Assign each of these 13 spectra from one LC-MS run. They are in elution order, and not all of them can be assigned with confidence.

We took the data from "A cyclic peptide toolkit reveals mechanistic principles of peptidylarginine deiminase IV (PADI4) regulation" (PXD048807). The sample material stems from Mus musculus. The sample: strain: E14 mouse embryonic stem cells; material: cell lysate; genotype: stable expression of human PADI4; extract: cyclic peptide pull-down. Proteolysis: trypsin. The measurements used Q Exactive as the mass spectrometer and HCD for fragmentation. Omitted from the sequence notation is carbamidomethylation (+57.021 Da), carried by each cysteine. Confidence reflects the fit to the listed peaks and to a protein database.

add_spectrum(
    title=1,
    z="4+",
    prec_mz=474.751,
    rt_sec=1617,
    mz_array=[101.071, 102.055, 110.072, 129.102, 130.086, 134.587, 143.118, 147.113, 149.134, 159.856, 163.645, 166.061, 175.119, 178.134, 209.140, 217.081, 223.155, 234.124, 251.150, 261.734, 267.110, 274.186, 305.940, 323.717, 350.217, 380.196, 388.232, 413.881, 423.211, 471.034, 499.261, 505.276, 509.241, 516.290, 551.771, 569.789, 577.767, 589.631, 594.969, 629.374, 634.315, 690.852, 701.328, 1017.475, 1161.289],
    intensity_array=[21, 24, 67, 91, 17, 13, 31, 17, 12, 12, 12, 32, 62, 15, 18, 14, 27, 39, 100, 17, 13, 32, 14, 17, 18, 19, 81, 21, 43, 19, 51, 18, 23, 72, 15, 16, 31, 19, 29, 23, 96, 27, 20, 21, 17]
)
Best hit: LHVKEHQHEEIQNVR (confidence 99%)
Modifications: none; Chemical formula: C81H130N28O25; Calculated monoisotopic mass: 1894.9762 Da; Share of listed intensity explained: 62%; Protein's organism: Mus musculus
Ion assignments:
101.071	imm(Q)
102.055	imm(E)
110.072	imm(H)
175.119	y1
223.155	a2
251.150	b2
267.110	int(EH)
274.186	y2
350.217	b3
380.196	b9(3+)
388.232	y3
423.211	b10(3+)
499.261	y4-17
505.276	b8(2+)
516.290	y4
569.789	b9(2+)
594.969	y14(3+)
629.374	y5
634.315	b10(2+)
690.852	b11(2+)
701.328	y11-17(2+)

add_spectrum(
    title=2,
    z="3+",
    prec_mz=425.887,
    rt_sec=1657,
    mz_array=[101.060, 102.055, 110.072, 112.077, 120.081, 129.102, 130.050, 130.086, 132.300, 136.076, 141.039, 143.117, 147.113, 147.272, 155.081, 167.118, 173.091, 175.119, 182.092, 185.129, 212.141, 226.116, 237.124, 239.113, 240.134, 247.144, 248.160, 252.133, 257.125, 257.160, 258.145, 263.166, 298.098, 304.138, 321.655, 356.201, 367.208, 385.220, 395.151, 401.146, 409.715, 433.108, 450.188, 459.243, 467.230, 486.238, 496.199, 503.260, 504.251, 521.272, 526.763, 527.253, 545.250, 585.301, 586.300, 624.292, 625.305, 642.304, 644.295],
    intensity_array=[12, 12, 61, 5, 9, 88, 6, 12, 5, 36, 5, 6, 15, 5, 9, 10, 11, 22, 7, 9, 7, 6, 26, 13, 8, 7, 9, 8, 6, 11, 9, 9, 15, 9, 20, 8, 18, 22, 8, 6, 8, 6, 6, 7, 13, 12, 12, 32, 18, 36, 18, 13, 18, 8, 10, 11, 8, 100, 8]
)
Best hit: KQYTIPCHTK (confidence 99%)
Modifications: only the fixed ones; Chemical formula: C56H90N16O16S; Calculated monoisotopic mass: 1274.6441 Da; Share of listed intensity explained: 62%; Protein's organism: Mus musculus
Ion assignments:
110.072	imm(H)
129.102	y1-18
130.086	y1-17
136.076	imm(Y)
147.113	y1
239.113	int(HT)
240.134	b2-17
248.160	y2
252.133	b4-18(2+)
257.160	b2
298.098	int(CH)
321.655	y5(2+)
367.208	y3-18
385.220	y3
395.151	int(PCH)
496.199	int(PCHT)
503.260	b4-18
504.251	b4-17
521.272	b4
545.250	y4
624.292	y5-18
642.304	y5

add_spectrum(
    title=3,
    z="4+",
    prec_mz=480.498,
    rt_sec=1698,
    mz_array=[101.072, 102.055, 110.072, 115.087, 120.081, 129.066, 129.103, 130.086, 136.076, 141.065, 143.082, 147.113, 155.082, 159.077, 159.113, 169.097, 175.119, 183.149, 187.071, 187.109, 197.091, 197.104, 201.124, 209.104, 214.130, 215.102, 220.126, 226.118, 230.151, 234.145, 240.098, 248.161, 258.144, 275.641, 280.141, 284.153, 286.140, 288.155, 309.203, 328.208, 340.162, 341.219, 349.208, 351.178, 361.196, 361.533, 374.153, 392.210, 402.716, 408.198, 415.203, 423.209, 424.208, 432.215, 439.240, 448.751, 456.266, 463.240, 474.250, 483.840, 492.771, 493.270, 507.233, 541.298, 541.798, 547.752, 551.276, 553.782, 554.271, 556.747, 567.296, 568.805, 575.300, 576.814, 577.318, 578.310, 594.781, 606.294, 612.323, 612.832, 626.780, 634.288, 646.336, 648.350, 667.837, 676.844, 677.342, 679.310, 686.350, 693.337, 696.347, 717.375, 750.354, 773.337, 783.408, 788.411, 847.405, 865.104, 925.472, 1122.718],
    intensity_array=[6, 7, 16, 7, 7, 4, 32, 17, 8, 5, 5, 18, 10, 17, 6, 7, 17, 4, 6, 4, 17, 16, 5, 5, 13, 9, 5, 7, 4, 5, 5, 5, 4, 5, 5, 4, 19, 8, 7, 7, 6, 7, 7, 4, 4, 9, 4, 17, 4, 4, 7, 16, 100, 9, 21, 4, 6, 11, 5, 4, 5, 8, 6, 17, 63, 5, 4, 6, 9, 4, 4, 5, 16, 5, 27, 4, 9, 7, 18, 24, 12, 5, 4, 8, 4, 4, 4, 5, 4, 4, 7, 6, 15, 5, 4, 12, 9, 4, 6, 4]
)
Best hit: GRPQQEVQAHAAAPETTK (confidence 99%)
Modifications: none; Chemical formula: C80H131N27O28; Calculated monoisotopic mass: 1917.9657 Da; Share of listed intensity explained: 33%; Protein's organism: Mus musculus
Ion assignments:
101.072	imm(Q)
102.055	imm(E)
110.072	imm(H)
129.103	y1-18
130.086	y1-17
147.113	y1
197.104	b2-17
214.130	b2
220.126	b4(2+)
230.151	y2-18
248.161	y2
275.641	b5-17(2+)
280.141	int(AHA)
284.153	b5(2+)
288.155	y5(2+)
340.162	b6-17(2+)
349.208	y3
351.178	int(AHAA)
408.198	int(QAHA)
439.240	b4
463.240	y9(2+)
553.782	y11-18(2+)
554.271	y11-17(2+)
567.296	b5
575.300	y5
612.323	y12(2+)
646.336	y6
667.837	y13-18(2+)
676.844	y13(2+)
677.342	y13(2+) M+1
679.310	b6-17
696.347	b6
717.375	y7
788.411	y8
925.472	y9

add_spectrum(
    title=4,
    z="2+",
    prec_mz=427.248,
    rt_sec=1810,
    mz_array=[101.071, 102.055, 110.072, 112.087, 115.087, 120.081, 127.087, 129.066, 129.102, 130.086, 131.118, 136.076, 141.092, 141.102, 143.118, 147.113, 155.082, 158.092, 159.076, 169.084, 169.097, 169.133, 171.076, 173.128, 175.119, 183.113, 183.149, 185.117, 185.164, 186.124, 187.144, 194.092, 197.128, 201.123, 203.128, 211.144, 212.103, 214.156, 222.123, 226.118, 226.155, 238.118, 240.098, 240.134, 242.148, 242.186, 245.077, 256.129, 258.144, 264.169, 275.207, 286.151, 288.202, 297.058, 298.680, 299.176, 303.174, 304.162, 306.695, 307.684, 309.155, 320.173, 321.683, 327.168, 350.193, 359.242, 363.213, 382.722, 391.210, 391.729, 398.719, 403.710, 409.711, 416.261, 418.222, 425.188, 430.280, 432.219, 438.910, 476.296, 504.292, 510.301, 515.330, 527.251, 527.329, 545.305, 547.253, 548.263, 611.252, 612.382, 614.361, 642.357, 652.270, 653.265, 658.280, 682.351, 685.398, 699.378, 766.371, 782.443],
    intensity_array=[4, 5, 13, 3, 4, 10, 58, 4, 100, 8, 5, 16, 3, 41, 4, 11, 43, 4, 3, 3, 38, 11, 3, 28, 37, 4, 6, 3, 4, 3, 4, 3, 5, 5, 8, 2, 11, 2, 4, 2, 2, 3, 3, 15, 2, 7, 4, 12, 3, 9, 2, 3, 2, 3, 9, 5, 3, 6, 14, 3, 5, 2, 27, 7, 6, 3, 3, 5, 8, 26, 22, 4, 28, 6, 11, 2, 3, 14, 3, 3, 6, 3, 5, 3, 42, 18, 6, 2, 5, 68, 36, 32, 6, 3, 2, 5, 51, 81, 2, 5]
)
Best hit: APASPAAIR (confidence 99%)
Modifications: none; Chemical formula: C37H64N12O11; Calculated monoisotopic mass: 852.4818 Da; Share of listed intensity explained: 30%; Protein's organism: Mus musculus
Ion assignments:
112.087	imm(R-17)
141.102	a2
158.092	y1-17
169.097	b2
175.119	y1
222.123	b3-18
238.118	int(PAS-18)
240.134	b3
256.129	int(PAS)
264.169	y5(2+)
288.202	y2
298.680	y6-18(2+)
307.684	y6(2+)
309.155	b4-18
327.168	b4
359.242	y3
382.722	y8-18(2+)
391.729	y8(2+)
430.280	y4
510.301	y5-17
527.329	y5
614.361	y6
685.398	y7

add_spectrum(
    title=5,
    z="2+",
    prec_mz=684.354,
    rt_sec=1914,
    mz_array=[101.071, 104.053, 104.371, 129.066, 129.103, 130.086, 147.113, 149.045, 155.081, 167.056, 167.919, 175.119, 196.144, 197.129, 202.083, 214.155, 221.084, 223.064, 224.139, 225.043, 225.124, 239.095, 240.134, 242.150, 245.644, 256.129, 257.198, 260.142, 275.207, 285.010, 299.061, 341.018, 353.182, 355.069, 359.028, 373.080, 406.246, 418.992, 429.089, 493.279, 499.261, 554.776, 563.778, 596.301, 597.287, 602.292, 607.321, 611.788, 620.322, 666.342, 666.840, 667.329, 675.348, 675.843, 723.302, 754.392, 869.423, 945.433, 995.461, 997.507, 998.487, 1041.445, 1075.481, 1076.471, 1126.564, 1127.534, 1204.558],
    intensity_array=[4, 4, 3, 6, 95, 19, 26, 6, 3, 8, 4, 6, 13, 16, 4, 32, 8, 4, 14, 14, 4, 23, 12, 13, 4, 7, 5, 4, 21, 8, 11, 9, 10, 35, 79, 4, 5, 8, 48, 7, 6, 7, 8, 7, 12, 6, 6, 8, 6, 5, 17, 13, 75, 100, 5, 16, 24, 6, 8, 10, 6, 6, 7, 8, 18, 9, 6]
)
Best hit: QLEKDFNSMKK (confidence 99%)
Modifications: none; Chemical formula: C59H98N16O19S; Calculated monoisotopic mass: 1366.6915 Da; Share of listed intensity explained: 59%; Protein's organism: Mus musculus
Ion assignments:
101.071	a1
104.053	imm(M)
129.103	y1-18
130.086	y1-17
147.113	y1
202.083	int(NS)
214.155	a2
224.139	b2-18
225.124	b2-17
242.150	b2
257.198	y2-18
260.142	int(MK)
275.207	y2
353.182	b3-18
406.246	y3
493.279	y4
499.261	y8(2+)
554.776	y9-18(2+)
563.778	y9(2+)
596.301	b5-18
597.287	b5-17
602.292	b10-18(2+)
607.321	y5
620.322	y10(2+)
675.348	precursor-18(2+)
675.843	precursor-17(2+)
754.392	y6
869.423	y7
945.433	b8-17
997.507	y8
1075.481	b9-18
1076.471	b9-17
1126.564	y9
1204.558	b10-17

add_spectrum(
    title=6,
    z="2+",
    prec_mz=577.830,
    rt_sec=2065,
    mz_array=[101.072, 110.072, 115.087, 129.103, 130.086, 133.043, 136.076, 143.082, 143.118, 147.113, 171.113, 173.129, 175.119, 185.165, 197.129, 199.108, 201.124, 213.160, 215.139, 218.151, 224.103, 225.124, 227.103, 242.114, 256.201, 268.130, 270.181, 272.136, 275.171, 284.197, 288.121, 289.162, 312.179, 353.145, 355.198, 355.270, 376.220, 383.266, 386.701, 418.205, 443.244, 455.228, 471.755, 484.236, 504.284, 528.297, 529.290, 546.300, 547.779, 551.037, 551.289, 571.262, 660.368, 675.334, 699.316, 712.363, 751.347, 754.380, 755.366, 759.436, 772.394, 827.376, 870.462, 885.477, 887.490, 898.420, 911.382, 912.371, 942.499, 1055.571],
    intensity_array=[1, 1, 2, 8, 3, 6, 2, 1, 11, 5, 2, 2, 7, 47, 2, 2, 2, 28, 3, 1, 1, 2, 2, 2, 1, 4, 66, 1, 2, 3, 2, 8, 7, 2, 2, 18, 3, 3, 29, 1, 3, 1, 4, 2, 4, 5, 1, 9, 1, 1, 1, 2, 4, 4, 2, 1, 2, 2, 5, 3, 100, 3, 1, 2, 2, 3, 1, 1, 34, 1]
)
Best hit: VIGIPEKENR (confidence 99%)
Modifications: none; Chemical formula: C50H87N15O16; Calculated monoisotopic mass: 1153.6455 Da; Share of listed intensity explained: 79%; Protein's organism: Mus musculus
Ion assignments:
143.118	int(IG-28)
171.113	int(IG)
175.119	y1
185.165	a2
199.108	int(PE-28)
213.160	b2
227.103	int(PE)
270.181	b3
272.136	y2-17
284.197	int(IGI)
289.162	y2
355.198	int(PEK)
355.270	a4
383.266	b4
386.701	y6(2+)
418.205	y3
443.244	y7(2+)
471.755	y8(2+)
484.236	int(PEKE)
528.297	y9(2+)
546.300	y4
754.380	y6-18
755.366	y6-17
772.394	y6
885.477	y7
942.499	y8

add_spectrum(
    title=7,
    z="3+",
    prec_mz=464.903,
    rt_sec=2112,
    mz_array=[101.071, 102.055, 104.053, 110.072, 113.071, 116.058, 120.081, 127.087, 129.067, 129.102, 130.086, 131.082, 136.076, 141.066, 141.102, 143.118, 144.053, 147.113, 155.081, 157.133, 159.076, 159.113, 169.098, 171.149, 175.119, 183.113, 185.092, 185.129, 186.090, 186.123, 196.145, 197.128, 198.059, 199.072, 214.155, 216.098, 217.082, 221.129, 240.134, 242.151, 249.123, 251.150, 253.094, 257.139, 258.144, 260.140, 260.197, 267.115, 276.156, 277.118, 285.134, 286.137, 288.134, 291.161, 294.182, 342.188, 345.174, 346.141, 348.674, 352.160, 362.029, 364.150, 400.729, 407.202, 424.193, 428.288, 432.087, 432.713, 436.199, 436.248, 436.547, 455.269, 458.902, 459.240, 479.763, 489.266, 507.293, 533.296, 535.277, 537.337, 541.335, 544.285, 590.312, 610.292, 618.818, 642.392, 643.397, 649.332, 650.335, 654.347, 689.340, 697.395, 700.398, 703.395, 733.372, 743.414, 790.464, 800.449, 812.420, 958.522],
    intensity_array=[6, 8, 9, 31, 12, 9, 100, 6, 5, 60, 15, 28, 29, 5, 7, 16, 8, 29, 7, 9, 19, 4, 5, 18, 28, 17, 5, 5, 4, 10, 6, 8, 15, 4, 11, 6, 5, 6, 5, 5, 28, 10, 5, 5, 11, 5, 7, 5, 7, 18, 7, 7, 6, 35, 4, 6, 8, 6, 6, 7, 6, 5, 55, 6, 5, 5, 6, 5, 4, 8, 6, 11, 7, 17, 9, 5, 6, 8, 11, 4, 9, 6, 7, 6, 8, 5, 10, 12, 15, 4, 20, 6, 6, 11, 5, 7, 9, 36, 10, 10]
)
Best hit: GTFESAPGIKEEK (confidence 99%)
Modifications: none; Chemical formula: C61H97N15O22; Calculated monoisotopic mass: 1391.6933 Da; Share of listed intensity explained: 40%; Protein's organism: Mus musculus
Ion assignments:
102.055	imm(E)
120.081	imm(F)
129.102	y1-18
130.086	y1-17
131.082	a2
141.066	b2-18
147.113	y1
159.076	b2
258.144	y2-18
276.156	y2
288.134	b3-18
346.141	int(FES-18)
364.150	int(FES)
400.729	y7(2+)
436.248	y8(2+)
458.902	precursor-18(3+)
479.763	y9(2+)
533.296	y4
535.277	y10-18(2+)
544.285	y10(2+)
654.347	int(PGIKEE)
703.395	y6
800.449	y7
958.522	y9

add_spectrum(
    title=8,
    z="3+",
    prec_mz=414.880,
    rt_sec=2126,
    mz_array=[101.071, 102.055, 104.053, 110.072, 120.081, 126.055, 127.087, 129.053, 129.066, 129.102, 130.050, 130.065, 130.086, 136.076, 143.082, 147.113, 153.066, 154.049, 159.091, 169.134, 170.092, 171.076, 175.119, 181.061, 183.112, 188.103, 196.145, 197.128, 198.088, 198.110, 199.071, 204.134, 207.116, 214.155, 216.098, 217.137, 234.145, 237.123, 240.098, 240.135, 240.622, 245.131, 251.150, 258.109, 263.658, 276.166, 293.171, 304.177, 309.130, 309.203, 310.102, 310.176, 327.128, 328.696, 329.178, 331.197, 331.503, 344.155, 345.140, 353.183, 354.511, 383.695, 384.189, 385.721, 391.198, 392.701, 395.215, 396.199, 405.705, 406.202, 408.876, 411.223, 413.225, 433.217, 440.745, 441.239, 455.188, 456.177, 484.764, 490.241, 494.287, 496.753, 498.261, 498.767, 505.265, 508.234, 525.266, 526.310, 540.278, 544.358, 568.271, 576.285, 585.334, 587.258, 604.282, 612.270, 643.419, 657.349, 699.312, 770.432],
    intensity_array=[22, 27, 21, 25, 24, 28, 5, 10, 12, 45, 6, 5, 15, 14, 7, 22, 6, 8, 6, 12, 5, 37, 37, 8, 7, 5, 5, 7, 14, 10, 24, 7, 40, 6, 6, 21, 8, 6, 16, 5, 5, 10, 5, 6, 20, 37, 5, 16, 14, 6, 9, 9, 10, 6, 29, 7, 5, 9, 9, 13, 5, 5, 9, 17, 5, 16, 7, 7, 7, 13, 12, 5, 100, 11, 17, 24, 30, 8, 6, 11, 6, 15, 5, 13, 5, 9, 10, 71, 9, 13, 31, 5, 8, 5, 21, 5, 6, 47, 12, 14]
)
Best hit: QSEQLMIHTR (confidence 99%)
Modifications: none; Chemical formula: C51H87N17O17S; Calculated monoisotopic mass: 1241.6187 Da; Share of listed intensity explained: 55%; Protein's organism: Mus musculus
Ion assignments:
101.071	a1
102.055	imm(E)
104.053	imm(M)
110.072	imm(H)
175.119	y1
188.103	a2
198.088	b2-18
198.110	y3-18(2+)
199.071	b2-17
207.116	y3(2+)
216.098	b2
217.137	int(LM-28)
240.098	int(EQ-18)
245.131	int(LM)
251.150	int(IH)
258.109	int(EQ)
263.658	y4(2+)
276.166	y2
327.128	b3-18
329.178	y5(2+)
345.140	b3
385.721	y6(2+)
395.215	y3-18
396.199	y3-17
408.876	precursor-18(3+)
413.225	y3
440.745	y7-18(2+)
441.239	y7-17(2+)
455.188	b4-18
456.177	b4-17
505.265	y8-18(2+)
526.310	y4
568.271	b5-18
657.349	y5
699.312	b6-18
770.432	y6

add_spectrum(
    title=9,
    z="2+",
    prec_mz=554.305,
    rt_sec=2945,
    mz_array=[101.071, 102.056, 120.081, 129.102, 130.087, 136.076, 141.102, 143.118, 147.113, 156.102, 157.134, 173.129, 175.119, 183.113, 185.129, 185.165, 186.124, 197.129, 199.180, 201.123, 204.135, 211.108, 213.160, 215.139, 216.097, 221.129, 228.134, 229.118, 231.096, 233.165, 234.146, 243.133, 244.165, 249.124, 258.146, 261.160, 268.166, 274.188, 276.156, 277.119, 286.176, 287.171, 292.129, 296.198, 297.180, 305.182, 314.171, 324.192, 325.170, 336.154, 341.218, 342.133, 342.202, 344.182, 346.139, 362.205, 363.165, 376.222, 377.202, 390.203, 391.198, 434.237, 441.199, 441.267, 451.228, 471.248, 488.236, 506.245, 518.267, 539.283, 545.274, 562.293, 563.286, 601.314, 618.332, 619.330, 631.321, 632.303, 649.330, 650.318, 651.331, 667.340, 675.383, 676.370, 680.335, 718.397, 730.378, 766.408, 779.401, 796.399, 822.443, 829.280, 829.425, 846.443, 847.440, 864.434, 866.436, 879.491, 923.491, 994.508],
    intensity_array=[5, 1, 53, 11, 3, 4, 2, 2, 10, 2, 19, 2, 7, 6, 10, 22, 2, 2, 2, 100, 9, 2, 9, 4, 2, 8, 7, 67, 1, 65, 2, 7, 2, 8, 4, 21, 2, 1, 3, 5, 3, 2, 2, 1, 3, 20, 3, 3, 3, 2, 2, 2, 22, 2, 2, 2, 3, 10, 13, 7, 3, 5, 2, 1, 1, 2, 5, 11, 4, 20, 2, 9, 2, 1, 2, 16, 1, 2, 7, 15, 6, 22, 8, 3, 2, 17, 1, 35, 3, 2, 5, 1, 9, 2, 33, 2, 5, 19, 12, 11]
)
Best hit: DLLVQYATGK (confidence 99%)
Modifications: none; Chemical formula: C50H82N12O16; Calculated monoisotopic mass: 1106.5972 Da; Share of listed intensity explained: 48%; Protein's organism: Mus musculus
Ion assignments:
101.071	imm(Q)
129.102	y1-18
130.087	y1-17
136.076	imm(Y)
147.113	y1
185.165	int(LV-28)
186.124	y2-18
201.123	a2
204.135	y2
211.108	b2-18
213.160	int(LV)
228.134	int(VQ)
229.118	b2
287.171	y3-18
292.129	int(QY)
305.182	y3
324.192	b3-18
325.170	y6-18(2+)
336.154	int(YAT)
341.218	int(LVQ)
342.202	b3
363.165	int(QYA)
376.222	y4
391.198	int(VQY)
441.267	b4
539.283	y5
649.330	y6-18
650.318	y6-17
667.340	y6
766.408	y7
879.491	y8

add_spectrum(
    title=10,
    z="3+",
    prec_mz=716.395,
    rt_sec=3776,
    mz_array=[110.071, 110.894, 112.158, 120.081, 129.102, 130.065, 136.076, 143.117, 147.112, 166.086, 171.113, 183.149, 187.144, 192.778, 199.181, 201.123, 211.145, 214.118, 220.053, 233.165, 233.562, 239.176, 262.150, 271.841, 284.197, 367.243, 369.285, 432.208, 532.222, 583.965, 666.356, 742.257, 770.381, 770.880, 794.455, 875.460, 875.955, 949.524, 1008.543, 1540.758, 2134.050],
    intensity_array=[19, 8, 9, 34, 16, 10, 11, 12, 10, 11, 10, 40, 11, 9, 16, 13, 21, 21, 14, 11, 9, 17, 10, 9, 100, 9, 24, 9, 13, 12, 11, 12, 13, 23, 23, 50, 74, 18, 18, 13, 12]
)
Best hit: no reliable match

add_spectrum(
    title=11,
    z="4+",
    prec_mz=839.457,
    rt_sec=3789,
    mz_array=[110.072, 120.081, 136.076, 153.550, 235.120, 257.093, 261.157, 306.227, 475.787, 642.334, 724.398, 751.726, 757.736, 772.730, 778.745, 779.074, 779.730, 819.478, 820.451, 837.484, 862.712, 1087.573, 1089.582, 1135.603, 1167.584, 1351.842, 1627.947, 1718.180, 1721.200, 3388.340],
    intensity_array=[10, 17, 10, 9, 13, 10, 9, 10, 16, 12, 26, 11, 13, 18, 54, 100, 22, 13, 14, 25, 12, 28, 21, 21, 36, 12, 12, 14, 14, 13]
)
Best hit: GPVTNAAIILAPPSM(+15.99)LNPEFRPSLPLPHFNK (confidence 60%)
Ion assignments:
110.072	imm(H)
120.081	imm(F)
261.157	y2
642.334	y5
724.398	b8
778.745	y20(3+)
779.074	y20(3+) M+1
819.478	b9-18
820.451	b9-17
837.484	b9
1135.603	y20-64(2+)
1167.584	y20(2+)

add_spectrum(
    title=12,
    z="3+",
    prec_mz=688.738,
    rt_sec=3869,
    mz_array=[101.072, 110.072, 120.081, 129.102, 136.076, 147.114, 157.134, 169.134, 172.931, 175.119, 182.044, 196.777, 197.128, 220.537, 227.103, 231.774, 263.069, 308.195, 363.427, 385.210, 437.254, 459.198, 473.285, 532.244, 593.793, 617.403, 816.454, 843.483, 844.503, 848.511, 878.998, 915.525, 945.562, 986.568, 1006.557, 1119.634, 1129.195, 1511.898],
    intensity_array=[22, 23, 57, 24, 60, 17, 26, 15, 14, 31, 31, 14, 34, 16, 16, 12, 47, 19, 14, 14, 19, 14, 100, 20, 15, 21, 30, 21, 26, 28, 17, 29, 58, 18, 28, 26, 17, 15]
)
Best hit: VPIPPIPEYLPPVNLIHR (confidence 90%)
Modifications: none; Chemical formula: C100H158N24O23; Calculated monoisotopic mass: 2063.1932 Da; Share of listed intensity explained: 46%; Protein's organism: Mus musculus
Ion assignments:
110.072	imm(H)
136.076	imm(Y)
169.134	a2
175.119	y1
197.128	b2
227.103	int(PE)
308.195	int(PIP)
473.285	y8(2+)
617.403	b6
848.511	y7
945.562	y8
1006.557	b9
1119.634	b10

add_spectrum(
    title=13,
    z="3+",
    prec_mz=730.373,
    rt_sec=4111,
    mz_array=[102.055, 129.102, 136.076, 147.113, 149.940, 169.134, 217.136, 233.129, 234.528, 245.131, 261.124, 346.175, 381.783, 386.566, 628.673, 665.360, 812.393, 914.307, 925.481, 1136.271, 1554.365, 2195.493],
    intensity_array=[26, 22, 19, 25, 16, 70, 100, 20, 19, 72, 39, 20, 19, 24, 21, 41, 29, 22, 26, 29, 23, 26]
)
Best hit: LMAPYTPFLTELM(+15.99)YQNLK (confidence 90%)
Modifications: oxidation on M13; Chemical formula: C102H157N21O28S2; Calculated monoisotopic mass: 2188.0948 Da; Share of listed intensity explained: 62%; Protein's organism: Mus musculus
Ion assignments:
102.055	imm(E)
129.102	y1-18
136.076	imm(Y)
147.113	y1
217.136	a2
233.129	int(PY-28)
245.131	b2
261.124	int(PY)
346.175	int(TPF)
665.360	y5
812.393	y6
925.481	y7